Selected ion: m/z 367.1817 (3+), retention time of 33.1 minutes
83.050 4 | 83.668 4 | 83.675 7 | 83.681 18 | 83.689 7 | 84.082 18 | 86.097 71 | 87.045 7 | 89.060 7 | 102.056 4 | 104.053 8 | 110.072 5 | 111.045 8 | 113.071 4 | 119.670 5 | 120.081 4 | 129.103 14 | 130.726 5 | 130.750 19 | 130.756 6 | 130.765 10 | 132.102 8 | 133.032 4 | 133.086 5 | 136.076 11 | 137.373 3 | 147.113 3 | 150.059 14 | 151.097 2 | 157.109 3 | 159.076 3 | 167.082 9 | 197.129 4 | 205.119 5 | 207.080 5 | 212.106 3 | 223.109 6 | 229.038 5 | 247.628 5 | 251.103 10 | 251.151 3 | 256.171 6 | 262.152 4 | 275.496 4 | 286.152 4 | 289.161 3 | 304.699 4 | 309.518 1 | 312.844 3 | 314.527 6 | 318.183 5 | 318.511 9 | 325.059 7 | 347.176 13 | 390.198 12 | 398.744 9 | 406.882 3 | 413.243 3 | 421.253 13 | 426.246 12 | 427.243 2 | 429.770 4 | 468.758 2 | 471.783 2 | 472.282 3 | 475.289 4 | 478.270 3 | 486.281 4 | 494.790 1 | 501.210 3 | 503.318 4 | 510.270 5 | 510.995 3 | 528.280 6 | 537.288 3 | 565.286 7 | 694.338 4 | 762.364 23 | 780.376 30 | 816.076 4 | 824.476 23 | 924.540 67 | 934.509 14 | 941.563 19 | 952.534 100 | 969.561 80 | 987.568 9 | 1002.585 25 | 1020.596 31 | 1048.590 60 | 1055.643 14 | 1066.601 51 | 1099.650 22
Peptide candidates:
1) REAHAQSIGM 0.99
Mods: none; Chemical formula: C44H74N16O15S; Monoisotopic mass: 1098.5240 Da; Error: -0.7 ppm; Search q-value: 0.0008; Order not shown by the fragments: R1-E2, A3-H4
Fragment assignments:
y1+ +M 150.059
y2+ +G 207.080
b2+ +RE 286.152
b4++ +AH 247.628
b5+ +A 565.286
b6++ +Q 347.176
b7+ +S 780.376
b7-H2O+ 762.364
a5+ 537.288
imm L/I 86.097
imm E 102.056
imm M 104.053
imm H 110.072

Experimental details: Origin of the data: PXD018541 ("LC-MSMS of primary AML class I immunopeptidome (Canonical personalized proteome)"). Organism: Homo sapiens. Sample details: material: xenograft tumor from NSG mouse; clinical group: acute myeloid leukemia; extract: MHC class I peptides. No protease was used to prepare these peptides. Recorded on Q Exactive HF.